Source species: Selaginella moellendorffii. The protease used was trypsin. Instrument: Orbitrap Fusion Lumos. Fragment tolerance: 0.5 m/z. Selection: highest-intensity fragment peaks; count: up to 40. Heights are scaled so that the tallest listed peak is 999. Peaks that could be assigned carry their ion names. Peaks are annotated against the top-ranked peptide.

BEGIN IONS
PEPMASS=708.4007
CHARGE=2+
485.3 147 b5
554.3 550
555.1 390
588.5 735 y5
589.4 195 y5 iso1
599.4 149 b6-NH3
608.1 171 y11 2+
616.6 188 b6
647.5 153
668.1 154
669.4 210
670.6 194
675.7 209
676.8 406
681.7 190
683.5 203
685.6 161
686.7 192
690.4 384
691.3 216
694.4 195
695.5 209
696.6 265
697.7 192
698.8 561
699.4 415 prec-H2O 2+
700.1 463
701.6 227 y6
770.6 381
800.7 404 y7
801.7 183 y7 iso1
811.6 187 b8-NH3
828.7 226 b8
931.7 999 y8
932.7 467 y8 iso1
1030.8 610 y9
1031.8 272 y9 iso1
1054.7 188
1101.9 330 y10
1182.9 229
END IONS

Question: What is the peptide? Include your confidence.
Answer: SNLAVMVIPTDKK
Match probability: 99%
Close rivals: none

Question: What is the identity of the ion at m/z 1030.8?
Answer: The peak at m/z 1030.8 is y9: the last 9 residues (VMVIPTDKK), charge 1+.